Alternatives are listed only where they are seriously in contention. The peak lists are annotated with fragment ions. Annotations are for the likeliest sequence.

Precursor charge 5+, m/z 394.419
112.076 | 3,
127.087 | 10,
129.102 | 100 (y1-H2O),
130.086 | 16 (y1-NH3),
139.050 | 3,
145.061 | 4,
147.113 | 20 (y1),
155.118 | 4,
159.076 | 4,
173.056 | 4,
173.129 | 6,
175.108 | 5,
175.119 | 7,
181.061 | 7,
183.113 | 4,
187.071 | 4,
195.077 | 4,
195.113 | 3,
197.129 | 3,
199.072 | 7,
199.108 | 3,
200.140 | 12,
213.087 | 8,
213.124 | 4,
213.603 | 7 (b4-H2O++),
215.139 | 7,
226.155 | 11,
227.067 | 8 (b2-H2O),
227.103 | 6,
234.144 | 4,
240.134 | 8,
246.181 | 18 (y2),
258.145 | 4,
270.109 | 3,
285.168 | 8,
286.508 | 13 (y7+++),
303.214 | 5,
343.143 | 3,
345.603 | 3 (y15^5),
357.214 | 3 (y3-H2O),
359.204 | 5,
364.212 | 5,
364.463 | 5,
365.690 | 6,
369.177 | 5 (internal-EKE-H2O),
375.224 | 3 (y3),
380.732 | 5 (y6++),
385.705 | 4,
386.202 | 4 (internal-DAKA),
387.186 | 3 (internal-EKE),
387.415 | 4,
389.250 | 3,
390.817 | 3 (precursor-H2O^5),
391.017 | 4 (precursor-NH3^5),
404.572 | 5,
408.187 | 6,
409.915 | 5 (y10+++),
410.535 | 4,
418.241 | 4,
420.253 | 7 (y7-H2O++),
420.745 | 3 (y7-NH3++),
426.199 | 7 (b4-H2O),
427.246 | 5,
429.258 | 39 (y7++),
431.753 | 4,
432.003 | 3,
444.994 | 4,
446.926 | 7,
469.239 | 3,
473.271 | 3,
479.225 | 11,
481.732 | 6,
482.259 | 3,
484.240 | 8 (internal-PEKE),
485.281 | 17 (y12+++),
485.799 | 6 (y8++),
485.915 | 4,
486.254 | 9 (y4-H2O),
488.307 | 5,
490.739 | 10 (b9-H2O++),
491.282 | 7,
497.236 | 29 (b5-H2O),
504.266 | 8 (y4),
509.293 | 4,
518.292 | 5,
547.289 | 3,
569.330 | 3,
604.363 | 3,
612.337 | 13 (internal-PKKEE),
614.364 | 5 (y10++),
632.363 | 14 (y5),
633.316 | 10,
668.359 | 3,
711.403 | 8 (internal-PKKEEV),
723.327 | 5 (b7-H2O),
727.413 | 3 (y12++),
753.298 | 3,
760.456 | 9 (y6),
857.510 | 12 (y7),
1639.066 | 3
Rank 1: EDAKAPEKEIPKKEEVK
ID confidence: high
Modifications: none
Intensity explained: 57%
Backbone bonds with an ion: 11 of 16
Species: Homo sapiens
Measured neutral mass: 1967.059 Da
Residues whose order the peaks leave open: E1-D2, A3-A5, P6-E7, K8-E9

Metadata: The sample material stems from Homo sapiens. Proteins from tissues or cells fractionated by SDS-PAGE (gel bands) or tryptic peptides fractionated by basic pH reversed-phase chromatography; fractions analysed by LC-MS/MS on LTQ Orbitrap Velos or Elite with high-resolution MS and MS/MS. The proteins were cleaved with trypsin. Spectra were acquired by HCD fragmentation.